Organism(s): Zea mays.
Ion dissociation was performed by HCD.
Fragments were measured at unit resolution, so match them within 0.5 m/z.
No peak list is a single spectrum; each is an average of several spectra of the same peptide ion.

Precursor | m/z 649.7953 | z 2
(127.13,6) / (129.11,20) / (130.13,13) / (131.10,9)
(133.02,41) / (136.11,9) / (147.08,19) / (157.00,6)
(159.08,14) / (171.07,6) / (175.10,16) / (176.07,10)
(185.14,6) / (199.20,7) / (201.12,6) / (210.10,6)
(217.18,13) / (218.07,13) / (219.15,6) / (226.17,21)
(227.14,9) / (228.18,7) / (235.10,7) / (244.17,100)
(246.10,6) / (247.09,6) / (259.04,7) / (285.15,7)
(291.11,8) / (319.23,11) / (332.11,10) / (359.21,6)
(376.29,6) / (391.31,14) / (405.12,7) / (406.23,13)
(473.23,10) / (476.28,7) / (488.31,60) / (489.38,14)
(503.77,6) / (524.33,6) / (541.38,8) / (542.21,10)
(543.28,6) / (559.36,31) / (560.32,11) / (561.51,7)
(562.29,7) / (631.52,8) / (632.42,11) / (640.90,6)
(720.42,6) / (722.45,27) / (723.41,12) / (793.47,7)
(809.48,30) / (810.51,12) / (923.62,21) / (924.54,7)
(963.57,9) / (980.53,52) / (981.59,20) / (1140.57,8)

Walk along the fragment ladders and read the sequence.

Precursor m/z = 649.7953, charge = 2+, neutral mass = 1297.576 Da.

The y series goes from the C-terminus, and its starting value is water plus a proton (19.018):
y1 147.08: +128.06 = K/Q
y2 244.17: +97.09 = P
y3 391.31: +147.14 = F
y4 488.31: +97.00 = P
y5 559.36: +71.05 = A
y6 722.45: +163.09 = Y
y7 809.48: +87.03 = S
y8 923.62: +114.14 = N
y9 980.53: +56.91 = G
y ion 1140.57: +160.04 = maybe C + G; order not shown
MH+ exceeds the last y ion by 158.01, corresponding to maybe A + S, or G + T; order not shown

b ladder, read from the N-terminal end, beginning with a proton (1.007):
b2 159.08: +158.07 = maybe A + S, or G + T; order not shown
b ion 319.23: +160.15 = maybe C + G; order not shown
b ion 376.29: +57.06 = G

From these steps alone: [gap 158.07][gap 160.15]GNSYAPFP(K/Q).

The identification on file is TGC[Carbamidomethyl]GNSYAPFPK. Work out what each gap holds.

The gap of 158.07 is TG, calculated 158.069.
The gap of 160.15 is C[Carbamidomethyl], calculated 160.031.
The peptide's calculated mass is 1297.576 Da.

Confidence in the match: confident, 99%
Interpreted peaks:
147.08 → y1+
244.17 → y2+
391.31 → y3+
488.31 → y4+
559.36 → y5+
722.45 → y6+
809.48 → y7+
923.62 → y8+
980.53 → y9+
1140.57 → y10+
159.08 → b2+
319.23 → b3+
376.29 → b4+
129.11 → y1-H2O+
226.17 → y2-H2O+
541.38 → y5-H2O+
963.57 → y9-NH3+
473.23 → b5-NH3+
793.47 → b8-H2O+
291.11 → a3+
640.90 → precursor-H2O++
136.11 → imm. Y
489.38 → y4+ iso1
560.32 → y5+ iso1
723.41 → y6+ iso1
810.51 → y7+ iso1
924.54 → y8+ iso1
981.59 → y9+ iso1